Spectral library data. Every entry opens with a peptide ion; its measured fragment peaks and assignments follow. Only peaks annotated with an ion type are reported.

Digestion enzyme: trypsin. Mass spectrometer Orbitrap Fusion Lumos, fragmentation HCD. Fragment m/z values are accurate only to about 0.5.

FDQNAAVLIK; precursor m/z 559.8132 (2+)
[
(235.17, 47) "a2"
(242.24, 8) "y2-H2O"
(243.20, 9) "y2-NH3"
(260.25, 31) "y2"
(263.19, 44) "b2"
(355.34, 11) "y3-H2O"
(373.38, 58) "y3"
(374.35, 13) "y3+i"
(391.24, 15) "b3"
(429.10, 17) "y8(2+)"
(472.45, 38) "y4"
(473.43, 7) "y4+i"
(488.29, 6) "b4-NH3"
(505.34, 7) "b4"
(543.44, 55) "y5"
(544.43, 14) "y5+i"
(576.37, 9) "b5"
(597.44, 8) "y6-NH3"
(614.55, 60) "y6"
(615.48, 20) "y6+i"
(630.33, 7) "b6-NH3"
(711.50, 10) "y7-NH3"
(728.55, 100) "y7"
(729.53, 45) "y7+i"
(746.43, 6) "b7"
(856.60, 70) "y8"
(857.58, 34) "y8+i"
(954.61, 22) "b9-H2O or y9-NH3"
(971.59, 77) "y9"
]
Estimated probability: 99%

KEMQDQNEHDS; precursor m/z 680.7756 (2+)
[
(221.12, 8) "y2"
(240.12, 18) "b2-H2O"
(358.13, 37) "y3"
(389.19, 8) "b3"
(469.24, 11) "y4-H2O"
(487.15, 12) "y4"
(500.28, 9) "b4-NH3"
(552.39, 7) "y9(2+)"
(570.80, 57) "b9(2+)"
(601.25, 13) "y5"
(614.29, 7) "b5-H2O"
(628.49, 100) "b10(2+)"
(632.34, 24) "b5"
(711.29, 7) "y6-H2O"
(712.31, 13) "y6-NH3"
(729.26, 15) "y6"
(827.32, 8) "y7-NH3"
(844.36, 28) "y7"
(845.33, 9) "y7+i"
(874.36, 8) "b7"
(954.34, 7) "y8-H2O"
(972.47, 14) "y8"
(973.48, 8) "y8+i"
(985.37, 11) "b8-H2O"
(1003.45, 40) "b8"
(1004.38, 24) "b8+i"
(1085.53, 7) "y9-H2O"
(1086.43, 8) "y9-NH3"
(1103.43, 42) "y9"
(1104.51, 27) "y9+i"
(1214.51, 13) "y10-H2O"
(1232.55, 36) "y10"
(1233.50, 26) "y10+i"
]
Estimated probability: 99%